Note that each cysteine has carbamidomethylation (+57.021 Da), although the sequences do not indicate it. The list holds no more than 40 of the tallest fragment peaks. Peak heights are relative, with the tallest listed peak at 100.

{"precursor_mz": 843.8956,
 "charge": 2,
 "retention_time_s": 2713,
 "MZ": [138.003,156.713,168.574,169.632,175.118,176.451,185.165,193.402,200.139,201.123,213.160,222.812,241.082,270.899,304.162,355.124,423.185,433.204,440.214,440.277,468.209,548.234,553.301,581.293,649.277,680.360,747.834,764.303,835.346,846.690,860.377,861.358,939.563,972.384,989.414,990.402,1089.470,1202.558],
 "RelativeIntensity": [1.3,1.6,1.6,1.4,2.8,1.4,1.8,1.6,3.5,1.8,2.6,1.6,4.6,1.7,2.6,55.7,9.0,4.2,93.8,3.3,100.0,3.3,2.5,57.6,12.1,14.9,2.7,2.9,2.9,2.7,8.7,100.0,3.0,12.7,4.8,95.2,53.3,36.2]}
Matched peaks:
- y1, 175.118
- int(LV-CO), 185.165
- int(LV), 213.160
- b2-NH3, 241.082
- y2, 304.162
- b3-NH3, 355.124
- y3, 433.204
- b4-NH3, 468.209
- y4, 548.234
- b5-NH3, 581.293
- y5, 649.277
- b6-NH3, 680.360
- y6, 764.303
- y7, 861.358
- y8-H2O, 972.384
- y8, 990.402
- y9, 1089.470
- y10, 1202.558
Leading candidate: QENILVEPDTDEQ(deam)R
Certainty: 99%
Molecular formula: C69H111N19O30; Theoretical neutral mass: 1685.7744 Da; Precursor error: +1.3 ppm; Intensity explained: 79%; Protein: DNA replication complex GINS protein SLD5 (GINS4, Q9BRT9); Residues: 179-192; Species: Homo sapiens; Observed mass: 1685.777 Da; Stretches of unproven order: Q1-I4

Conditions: This sample is of Homo sapiens origin. The digestion used trypsin. Fragmentation: HCD.